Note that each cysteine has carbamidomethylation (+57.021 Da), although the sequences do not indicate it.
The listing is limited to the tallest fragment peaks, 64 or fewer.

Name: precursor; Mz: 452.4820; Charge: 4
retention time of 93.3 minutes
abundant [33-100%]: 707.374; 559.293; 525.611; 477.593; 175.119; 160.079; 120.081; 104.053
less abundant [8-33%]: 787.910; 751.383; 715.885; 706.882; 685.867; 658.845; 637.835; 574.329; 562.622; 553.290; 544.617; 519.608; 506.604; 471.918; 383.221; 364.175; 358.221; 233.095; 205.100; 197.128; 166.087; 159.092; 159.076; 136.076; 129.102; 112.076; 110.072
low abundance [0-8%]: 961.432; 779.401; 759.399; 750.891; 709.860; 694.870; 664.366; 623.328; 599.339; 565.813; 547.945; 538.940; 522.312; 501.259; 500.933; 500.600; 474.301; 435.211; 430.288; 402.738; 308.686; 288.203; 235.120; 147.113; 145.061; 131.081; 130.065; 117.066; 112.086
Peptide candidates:
* MTGSPADRFEVWVRR (very high, 99%)
Molecular formula: C79H123N25O22S; Theoretical neutral mass: 1805.8995 Da; Precursor error: -0.3 ppm; Intensity explained: 66%; Bond coverage: 9 of 14; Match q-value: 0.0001; Protein match: Meprin A subunit alpha (Mep1a, P28825); Organism: Mus musculus; Precursor neutral mass: 1805.899 Da; Stretches of unproven order: P5-D7, R8-E10, V13-R14
Peaks accounted for:
- immonium M, 104.053
- immonium R-NH3, 112.086
- internal-GS-CO, 117.066
- immonium F, 120.081
- internal-TG-CO, 131.081
- internal-GS, 145.061
- internal-TG, 159.076
- immonium W, 159.092
- y1, 175.119
- a2, 205.100
- b2, 233.095
- y4²⁺, 308.686
- y5²⁺, 358.221
- y8³⁺, 383.221
- y3, 430.288
- y11³⁺, 477.593
- y12³⁺, 506.604
- y13³⁺, 525.611
- y14³⁺, 559.293
- y8-NH3²⁺, 565.813
- y8²⁺, 574.329
- y4-NH3, 599.339
- y9-NH3²⁺, 623.328
- y10-NH3²⁺, 658.845
- y11-H2O²⁺, 706.882
- y11-NH3²⁺, 707.374
- y11²⁺, 715.885
- y12-NH3²⁺, 750.891
- y12²⁺, 759.399
- y13-NH3²⁺, 779.401
- y13²⁺, 787.910

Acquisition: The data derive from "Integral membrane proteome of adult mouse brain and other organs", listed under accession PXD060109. Source species: Mus musculus. The sample: genotype: wild type; material: kidney; extract: integral membrane fraction (carbonate-extracted); time: adult. For digestion, trypsin was used.